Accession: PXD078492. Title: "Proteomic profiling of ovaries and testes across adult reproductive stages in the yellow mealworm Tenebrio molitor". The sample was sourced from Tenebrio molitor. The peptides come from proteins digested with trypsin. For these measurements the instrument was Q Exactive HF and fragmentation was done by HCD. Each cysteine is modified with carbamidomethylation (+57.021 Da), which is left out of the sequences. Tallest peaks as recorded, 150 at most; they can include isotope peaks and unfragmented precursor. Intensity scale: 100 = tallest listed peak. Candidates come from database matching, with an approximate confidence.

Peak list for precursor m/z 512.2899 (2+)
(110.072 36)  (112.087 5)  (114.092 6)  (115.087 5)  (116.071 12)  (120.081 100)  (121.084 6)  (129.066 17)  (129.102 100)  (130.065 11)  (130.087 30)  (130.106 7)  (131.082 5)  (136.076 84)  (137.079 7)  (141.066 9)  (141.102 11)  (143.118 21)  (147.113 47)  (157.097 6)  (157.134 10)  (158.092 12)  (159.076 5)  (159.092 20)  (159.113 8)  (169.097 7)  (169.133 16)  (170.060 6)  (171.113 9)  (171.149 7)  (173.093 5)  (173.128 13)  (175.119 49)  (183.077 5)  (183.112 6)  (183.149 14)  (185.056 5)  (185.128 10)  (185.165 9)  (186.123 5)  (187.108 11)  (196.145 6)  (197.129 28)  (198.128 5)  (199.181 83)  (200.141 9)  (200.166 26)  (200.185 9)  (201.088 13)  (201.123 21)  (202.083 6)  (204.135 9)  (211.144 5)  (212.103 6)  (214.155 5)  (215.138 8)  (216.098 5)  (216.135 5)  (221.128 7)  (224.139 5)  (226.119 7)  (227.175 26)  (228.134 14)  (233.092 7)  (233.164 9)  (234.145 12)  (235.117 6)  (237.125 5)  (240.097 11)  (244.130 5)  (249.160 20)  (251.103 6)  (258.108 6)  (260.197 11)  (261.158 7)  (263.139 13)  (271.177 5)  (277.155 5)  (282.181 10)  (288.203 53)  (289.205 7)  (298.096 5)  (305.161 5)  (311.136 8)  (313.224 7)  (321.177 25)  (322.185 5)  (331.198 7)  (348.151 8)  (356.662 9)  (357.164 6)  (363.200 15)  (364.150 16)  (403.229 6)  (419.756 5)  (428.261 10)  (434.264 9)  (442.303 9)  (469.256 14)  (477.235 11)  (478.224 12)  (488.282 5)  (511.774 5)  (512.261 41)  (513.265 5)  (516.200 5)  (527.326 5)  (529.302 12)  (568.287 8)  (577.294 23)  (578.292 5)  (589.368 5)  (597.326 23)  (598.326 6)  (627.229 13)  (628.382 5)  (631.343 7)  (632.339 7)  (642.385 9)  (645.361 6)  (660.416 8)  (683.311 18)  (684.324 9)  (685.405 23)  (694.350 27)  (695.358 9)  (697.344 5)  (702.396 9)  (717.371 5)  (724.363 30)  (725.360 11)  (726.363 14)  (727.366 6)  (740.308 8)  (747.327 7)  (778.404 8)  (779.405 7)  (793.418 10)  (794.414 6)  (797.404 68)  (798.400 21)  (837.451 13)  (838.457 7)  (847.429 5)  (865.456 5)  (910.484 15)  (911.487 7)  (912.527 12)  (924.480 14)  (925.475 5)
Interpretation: LLAEYLSSK, high
Mods: none; Chemical formula: C47H78N10O15; Mass error: +0.4 ppm; Backbone bonds with an ion: 8 of 8; Neutral mass: 1022.565 Da; Order not fixed by the main ion series: none
Peak identities: 147.113: y(1), 234.145: y(2), 321.177: y(3), 434.264: y(4), 597.326: y(5), 726.363: y(6), 797.404: y(7), 910.484: y(8), 227.175: b(2), 129.102: y(1)-H2O, 130.087: y(1)-NH3, 216.135: y(2)-H2O, 199.181: a(2), 364.150: AEY internal, 477.235: LAEY internal, 136.076: imm. Y, 130.106: y(1)-H2O M+1, 137.079: imm. Y M+1, 200.185: a(2) M+1, 598.326: y(5) M+1, 727.366: y(6) M+1, 798.400: y(7) M+1, 911.487: y(8) M+1